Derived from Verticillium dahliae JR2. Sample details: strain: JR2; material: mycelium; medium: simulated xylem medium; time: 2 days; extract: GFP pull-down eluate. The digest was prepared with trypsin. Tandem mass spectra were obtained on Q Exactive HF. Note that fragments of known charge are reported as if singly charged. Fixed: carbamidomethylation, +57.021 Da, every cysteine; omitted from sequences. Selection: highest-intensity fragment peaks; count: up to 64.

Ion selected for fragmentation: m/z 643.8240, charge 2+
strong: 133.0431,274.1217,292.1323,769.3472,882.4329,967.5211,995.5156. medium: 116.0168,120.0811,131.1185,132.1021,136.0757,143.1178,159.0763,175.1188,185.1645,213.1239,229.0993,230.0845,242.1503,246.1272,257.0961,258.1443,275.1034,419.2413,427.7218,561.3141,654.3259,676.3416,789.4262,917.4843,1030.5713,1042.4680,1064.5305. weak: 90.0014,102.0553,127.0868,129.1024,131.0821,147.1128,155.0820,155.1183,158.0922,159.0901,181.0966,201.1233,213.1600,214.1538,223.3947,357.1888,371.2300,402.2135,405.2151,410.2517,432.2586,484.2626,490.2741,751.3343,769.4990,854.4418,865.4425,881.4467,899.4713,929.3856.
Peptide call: GPVREDDILCL
Certainty: 0.99
Calculated mass: 1285.6336 Da | Error: -0.1 ppm | Intensity explained: 62% | Bonds covered: 7 of 10 | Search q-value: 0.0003 | Peptide ends: one end was not made by the enzyme | Order not shown by the fragments: G1-P2, V3-R4, E5-D6
What each peak is:
102.0553: imm(E)
127.0868: a2
132.1021: y1
133.0431: imm(C(cam))
155.0820: b2
274.1217: y2-H2O
292.1323: y2
405.2151: y3
410.2517: b4
654.3259: b6
751.3343: b7-H2O
769.3472: b7
854.4418: a8
882.4329: b8
967.5211: a9
995.5156: b9